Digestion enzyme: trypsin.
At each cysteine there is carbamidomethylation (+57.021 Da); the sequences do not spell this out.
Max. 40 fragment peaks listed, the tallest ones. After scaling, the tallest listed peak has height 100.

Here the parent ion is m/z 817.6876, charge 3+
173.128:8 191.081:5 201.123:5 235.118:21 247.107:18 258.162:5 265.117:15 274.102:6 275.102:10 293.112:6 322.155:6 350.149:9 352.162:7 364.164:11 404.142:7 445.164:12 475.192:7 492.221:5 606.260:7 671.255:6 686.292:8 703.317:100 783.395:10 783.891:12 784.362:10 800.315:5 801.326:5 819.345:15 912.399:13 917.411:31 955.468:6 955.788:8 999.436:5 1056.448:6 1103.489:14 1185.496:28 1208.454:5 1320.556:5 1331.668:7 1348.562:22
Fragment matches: {"y3 +GCK": 364.16, "y4 +Q": 492.22, "y5 +N": 606.26, "y6 +P": 703.32, "y6²⁺": 352.16, "y8 +VD": 917.41, "y9 +W": 1103.49, "b3 +FCH": 445.16, "b5 +PE": 671.26, "b7 +LQ": 912.40, "b8 +S": 999.44, "b9 +G": 1056.45, "b10 +E": 1185.50, "b11 +Y": 1348.56, "y4-NH3": 475.19, "y6-NH3": 686.29, "a11": 1320.56, "int HP": 235.12, "int EY-CO": 265.12, "int SGE": 274.10, "int EY-H2O": 275.10, "int EY": 293.11, "int YW-CO": 322.16, "int YW": 350.15}
Best candidate: FCHPELQSGEYWVDPNQGCK, high, 99%
Theoretical neutral mass: 2450.0420 Da
Precursor error: -0.4 ppm
Explained intensity: 73%
Backbone bonds with an ion: 12 of 19
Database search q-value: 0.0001
Observed mass: 2450.041 Da
Order taken from the database: F1-H3, P4-E5, L6-Q7, V13-D14, G18-K20